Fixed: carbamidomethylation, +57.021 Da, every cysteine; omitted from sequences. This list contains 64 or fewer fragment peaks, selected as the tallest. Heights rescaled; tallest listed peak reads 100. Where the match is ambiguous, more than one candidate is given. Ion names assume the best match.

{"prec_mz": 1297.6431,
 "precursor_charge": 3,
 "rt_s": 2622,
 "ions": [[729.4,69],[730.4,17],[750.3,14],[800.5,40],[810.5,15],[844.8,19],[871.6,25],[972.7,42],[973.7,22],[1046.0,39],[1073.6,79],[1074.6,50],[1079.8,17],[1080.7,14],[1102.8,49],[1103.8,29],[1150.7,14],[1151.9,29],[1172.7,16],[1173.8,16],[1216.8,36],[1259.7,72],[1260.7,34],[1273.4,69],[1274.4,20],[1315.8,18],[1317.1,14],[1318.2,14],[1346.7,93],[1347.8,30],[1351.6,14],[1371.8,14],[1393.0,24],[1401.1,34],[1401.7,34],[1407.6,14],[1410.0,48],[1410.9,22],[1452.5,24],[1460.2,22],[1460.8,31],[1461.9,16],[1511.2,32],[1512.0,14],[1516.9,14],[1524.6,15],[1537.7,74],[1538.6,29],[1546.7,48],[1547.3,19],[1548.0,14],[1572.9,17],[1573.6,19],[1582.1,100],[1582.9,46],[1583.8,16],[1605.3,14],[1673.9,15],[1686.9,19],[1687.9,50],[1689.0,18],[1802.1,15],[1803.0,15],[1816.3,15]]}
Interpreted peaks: {"y7": 729.4, "y8 +A": 800.5, "y9 +A": 871.6, "y10 +T": 972.7, "y11 +T": 1073.6, "y12 +V": 1172.7, "y13 +S": 1259.7, "y14 +S": 1346.7, "y17 +PML": 1687.9, "y18 +N": 1802.1, "y33^2": 1605.3, "y34^2 +H": 1673.9, "b8": 810.5, "b12": 1150.7, "b15 +HQT": 1516.9, "b17 +AV": 1686.9, "b24^2": 1216.8, "b25^2 +L": 1273.4, "b26^2 +S": 1317.1, "b28^2 +SV": 1410.0, "b29^2 +T": 1460.2, "b30^2 +T": 1511.2, "b31^2 +A": 1546.7, "b32^2 +A": 1582.1, "b22^2 or y22^2": 1102.8, "b32-H2O^2 or y16-H2O": 1572.9, "y7 13C": 730.4, "y10 13C": 973.7, "y11 13C": 1074.6, "y13 13C": 1260.7, "y14 13C": 1347.8, "y17 13C": 1689.0, "y18 13C": 1803.0}
Putative IDs:
1) IICGTHGAGIVAHQTAVNSSDNPMLSSVTTAAPAADLSR | 0.99
Monoisotopic mass: 3889.9051 Da; Error: +0.6 ppm; Backbone bonds with an ion: 17 of 38; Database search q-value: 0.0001; Source protein: Uncharacterized protein (Tb11.47.0024, Q387C7); Neutral mass: 3889.907 Da

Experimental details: This one is from Trypanosoma brucei brucei TREU927. Sample details: strain: TREU927; material: affinity-purified mitoribosomal small subunit assembly intermediate. Proteolysis was carried out with trypsin. MS/MS acquired on LTQ Orbitrap Elite. The fragment scans are low resolution (about ±0.5 m/z).